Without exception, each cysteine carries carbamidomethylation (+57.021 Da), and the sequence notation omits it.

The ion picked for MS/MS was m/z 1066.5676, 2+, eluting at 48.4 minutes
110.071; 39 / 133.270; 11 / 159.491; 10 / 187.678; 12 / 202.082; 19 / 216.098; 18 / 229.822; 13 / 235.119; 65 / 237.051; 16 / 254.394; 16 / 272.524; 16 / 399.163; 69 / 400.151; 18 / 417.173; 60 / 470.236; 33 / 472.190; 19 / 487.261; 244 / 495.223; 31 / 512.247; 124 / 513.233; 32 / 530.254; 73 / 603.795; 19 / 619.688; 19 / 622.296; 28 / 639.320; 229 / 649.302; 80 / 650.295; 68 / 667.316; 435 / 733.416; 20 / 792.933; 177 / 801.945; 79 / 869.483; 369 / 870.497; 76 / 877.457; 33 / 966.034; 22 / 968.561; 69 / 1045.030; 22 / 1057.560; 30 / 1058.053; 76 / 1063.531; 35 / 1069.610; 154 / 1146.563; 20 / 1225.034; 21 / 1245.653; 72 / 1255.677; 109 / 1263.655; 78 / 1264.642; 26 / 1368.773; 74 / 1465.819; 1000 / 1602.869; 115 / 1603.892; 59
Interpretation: SNNTLHPLWTVPVSVPGGTR (secure)
Mods: none; Monoisotopic mass: 2131.1174 Da; Precursor error: +1.5 ppm; Matched intensity: 91%; Source protein: Carbonic anhydrase 5A, mitochondrial (CA5A, P35218); Residues: 44-63; Order not fixed by the main ion series: S1-N2, N3-T4, P12-V15, P16-R20
Ions assigned:
ion	m/z
y5	487.261
y9	869.483
y10	968.561
y11	1069.610
y12	1255.677
y13	1368.773
y14	1465.819
y14 2+	733.416
y15	1602.869
y15 2+	801.945
y18 2+	966.034
b2	202.082
b4	417.173
b5	530.254
b6	667.316
b8	877.457
b9	1063.531
b11	1263.655
y5-NH3	470.236
y15-H2O 2+	792.933
b4-H2O	399.163
b4-NH3	400.151
b5-H2O	512.247
b5-NH3	513.233
b6-H2O	649.302
b6-NH3	650.295
b10-H2O	1146.563
b11-H2O	1245.653
a6	639.320
precursor-H2O 2+	1057.560
precursor-NH3 2+	1058.053
int NT	216.098
int HP	235.119
imm(H)	110.071

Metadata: The sample is from Homo sapiens. Ion dissociation was performed by HCD.